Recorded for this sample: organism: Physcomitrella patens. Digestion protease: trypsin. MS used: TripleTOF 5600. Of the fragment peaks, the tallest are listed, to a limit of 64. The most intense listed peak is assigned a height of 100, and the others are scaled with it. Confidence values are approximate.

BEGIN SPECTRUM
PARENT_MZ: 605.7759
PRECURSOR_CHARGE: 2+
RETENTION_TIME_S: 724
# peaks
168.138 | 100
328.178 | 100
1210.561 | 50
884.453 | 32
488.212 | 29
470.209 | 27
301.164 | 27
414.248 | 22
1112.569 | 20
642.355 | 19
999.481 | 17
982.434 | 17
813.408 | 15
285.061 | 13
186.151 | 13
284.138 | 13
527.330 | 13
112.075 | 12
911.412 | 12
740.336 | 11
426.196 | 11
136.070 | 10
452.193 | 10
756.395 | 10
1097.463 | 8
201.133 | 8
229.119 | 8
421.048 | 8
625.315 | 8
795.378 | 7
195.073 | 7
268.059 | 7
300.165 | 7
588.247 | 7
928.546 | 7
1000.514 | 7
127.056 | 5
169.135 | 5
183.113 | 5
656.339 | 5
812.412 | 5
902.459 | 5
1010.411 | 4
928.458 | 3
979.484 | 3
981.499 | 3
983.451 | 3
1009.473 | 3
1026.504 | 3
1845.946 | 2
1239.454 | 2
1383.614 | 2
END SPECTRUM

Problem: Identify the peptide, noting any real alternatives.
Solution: LDAGNDLLGS[Phospho]R [confident, 99%]

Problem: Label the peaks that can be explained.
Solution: y9-H3PO4 884.453 | y3-H3PO4 301.164 | y4-H3PO4 414.248 | y6-H3PO4 642.355 | y10-H3PO4 999.481 | y9 982.434 | y8-H3PO4 813.408 | y5-H3PO4 527.330 | y8 911.412 | y6 740.336 | y7-H3PO4 756.395 | y10 1097.463 | b2 229.119 | y5 625.315 | b8-NH3 795.378 | b8 812.412